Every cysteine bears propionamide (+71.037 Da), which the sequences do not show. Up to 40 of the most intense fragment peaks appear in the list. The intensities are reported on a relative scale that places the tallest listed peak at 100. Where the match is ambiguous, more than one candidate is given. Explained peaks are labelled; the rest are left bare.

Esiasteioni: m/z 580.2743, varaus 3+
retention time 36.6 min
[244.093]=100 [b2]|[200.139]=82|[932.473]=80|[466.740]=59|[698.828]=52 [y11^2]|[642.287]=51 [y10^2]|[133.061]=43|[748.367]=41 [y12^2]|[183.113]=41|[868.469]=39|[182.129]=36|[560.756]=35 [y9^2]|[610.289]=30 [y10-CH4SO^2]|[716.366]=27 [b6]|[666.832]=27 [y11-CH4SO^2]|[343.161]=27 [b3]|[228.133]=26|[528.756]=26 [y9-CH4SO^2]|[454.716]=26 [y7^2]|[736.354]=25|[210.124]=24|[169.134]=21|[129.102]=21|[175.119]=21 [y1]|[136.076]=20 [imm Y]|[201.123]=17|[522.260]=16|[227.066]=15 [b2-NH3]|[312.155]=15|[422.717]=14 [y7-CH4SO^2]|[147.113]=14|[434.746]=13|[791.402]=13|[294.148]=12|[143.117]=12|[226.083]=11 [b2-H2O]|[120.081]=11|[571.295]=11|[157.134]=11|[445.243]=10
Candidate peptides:
1) DQVIYPDSVEDM(+15.99)RR | 0.99
Modifications: oxidation on M12; Molecular formula: C72H115N21O27S; Share of listed intensity explained: 45%; Backbone bonds with an ion: 7 of 13; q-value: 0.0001; Protein match: ATP binding cassette subfamily D member 1 (ABCD1, Q2KJ57); Location: 560-573; Organism: Bos taurus; Observed mass: 1737.801 Da; Stretches of unproven order: D1-Q2, S8-R13

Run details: Sample source (organism): Bos taurus. Experimental condition: strain: German Holstein; material: kidney cortex and medulla; medium: total mixed ration, 15% crude protein. The proteins underwent trypsin digestion. Instrument used: Q Exactive HF.